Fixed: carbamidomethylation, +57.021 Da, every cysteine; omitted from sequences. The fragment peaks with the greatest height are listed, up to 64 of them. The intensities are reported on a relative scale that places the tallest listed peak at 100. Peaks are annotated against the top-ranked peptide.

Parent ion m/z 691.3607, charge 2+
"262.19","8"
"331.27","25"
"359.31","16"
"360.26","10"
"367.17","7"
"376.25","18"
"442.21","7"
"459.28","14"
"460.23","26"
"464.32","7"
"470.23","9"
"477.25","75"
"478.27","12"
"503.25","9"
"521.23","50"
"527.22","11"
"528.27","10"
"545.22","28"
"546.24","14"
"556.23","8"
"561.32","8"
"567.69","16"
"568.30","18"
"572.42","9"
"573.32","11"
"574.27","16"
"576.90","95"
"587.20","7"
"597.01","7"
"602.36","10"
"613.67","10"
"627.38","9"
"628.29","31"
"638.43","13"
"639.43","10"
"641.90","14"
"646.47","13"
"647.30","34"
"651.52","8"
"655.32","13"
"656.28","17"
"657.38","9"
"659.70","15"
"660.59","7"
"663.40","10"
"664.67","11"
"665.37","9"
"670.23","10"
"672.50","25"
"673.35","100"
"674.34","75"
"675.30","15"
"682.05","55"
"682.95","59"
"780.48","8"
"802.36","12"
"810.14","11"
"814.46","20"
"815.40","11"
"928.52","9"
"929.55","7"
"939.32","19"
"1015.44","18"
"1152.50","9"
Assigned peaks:
359.31 → y3
367.17 → b3
545.22 → y5
568.30 → b5
576.90 → y11++
602.36 → y6
647.30 → b6-H2O
665.37 → b6
682.05 → precursor-H2O++
780.48 → b7
814.46 → y8
815.40 → y8 13C
928.52 → y9
1015.44 → y10
1152.50 → y11
Peptide candidates:
  TQHSNPDGSVVIK 90%
Calculated monoisotopic mass: 1380.6997 Da
Precursor error: +5.1 ppm
Share of listed intensity explained: 28%
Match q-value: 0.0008
Species: Magallana gigas
Residues the ladder does not order: T1-Q2, S9-V10, V11-K13

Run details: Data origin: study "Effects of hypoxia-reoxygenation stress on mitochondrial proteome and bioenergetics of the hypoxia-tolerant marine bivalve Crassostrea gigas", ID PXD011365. Biological source: Magallana gigas. Experimental condition: material: gill mitochondria; extract: phosphoprotein-enriched mitochondrial proteins. Proteolysis was carried out with trypsin. Low-resolution MS/MS; allow 0.5 m/z on fragment masses.